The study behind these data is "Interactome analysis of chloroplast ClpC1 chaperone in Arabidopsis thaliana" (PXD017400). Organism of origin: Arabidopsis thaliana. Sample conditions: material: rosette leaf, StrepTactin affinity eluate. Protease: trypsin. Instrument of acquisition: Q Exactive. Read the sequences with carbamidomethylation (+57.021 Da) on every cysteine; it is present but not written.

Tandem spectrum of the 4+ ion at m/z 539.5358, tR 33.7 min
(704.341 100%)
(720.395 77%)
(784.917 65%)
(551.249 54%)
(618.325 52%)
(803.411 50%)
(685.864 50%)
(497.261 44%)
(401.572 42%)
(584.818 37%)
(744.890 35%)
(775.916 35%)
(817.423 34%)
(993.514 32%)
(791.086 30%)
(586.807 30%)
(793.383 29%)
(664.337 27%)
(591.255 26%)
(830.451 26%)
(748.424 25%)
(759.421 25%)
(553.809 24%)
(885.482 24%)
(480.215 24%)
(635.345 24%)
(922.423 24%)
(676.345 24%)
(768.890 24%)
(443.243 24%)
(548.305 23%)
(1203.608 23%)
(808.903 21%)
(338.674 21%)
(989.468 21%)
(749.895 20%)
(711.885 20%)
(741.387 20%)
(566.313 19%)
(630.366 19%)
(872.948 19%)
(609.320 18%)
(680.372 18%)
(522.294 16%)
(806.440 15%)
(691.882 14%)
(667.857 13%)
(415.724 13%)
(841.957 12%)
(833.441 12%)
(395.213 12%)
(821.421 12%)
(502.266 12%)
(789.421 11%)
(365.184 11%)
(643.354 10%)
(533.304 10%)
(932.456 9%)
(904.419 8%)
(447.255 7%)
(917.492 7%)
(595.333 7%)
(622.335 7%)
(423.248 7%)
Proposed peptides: {"FKFPVDSVELYAEKVNNR": "confident, 99%"}
Calculated monoisotopic mass: 2154.1110 Da | Cleavages seen: 8 of 17 | Order not shown by the fragments: F1-V5, D6-S7, K14-R18
Peak identities:
(704.341 100%) (?)
(720.395 77%) (?)
(784.917 65%) (?)
(551.249 54%) (?)
(618.325 52%) (y10 2+)
(803.411 50%) (b7-H2O)
(685.864 50%) (?)
(497.261 44%) (y8 2+)
(401.572 42%) (?)
(584.818 37%) (?)
(744.890 35%) (?)
(775.916 35%) (?)
(817.423 34%) (?)
(993.514 32%) (y8)
(791.086 30%) (?)
(586.807 30%) (?)
(793.383 29%) (?)
(664.337 27%) (?)
(591.255 26%) (?)
(830.451 26%) (y7)
(748.424 25%) (?)
(759.421 25%) (y6)
(553.809 24%) (y9 2+)
(885.482 24%) (?)
(480.215 24%) (?)
(635.345 24%) (?)
(922.423 24%) (?)
(676.345 24%) (?)
(768.890 24%) (y13 2+)
(443.243 24%) (?)
(548.305 23%) (?)
(1203.608 23%) (?)
(808.903 21%) (?)
(338.674 21%) (?)
(989.468 21%) (?)
(749.895 20%) (?)
(711.885 20%) (?)
(741.387 20%) (?)
(566.313 19%) (?)
(630.366 19%) (y5)
(872.948 19%) (?)
(609.320 18%) (y10-H2O 2+)
(680.372 18%) (?)
(522.294 16%) (?)
(806.440 15%) (?)
(691.882 14%) (?)
(667.857 13%) (y11 2+)
(415.724 13%) (y7 2+)
(841.957 12%) (?)
(833.441 12%) (?)
(395.213 12%) (?)
(821.421 12%) (b7)
(502.266 12%) (?)
(789.421 11%) (?)
(365.184 11%) (?)
(643.354 10%) (?)
(533.304 10%) (?)
(932.456 9%) (?)
(904.419 8%) (?)
(447.255 7%) (?)
(917.492 7%) (?)
(595.333 7%) (?)
(622.335 7%) (?)
(423.248 7%) (?)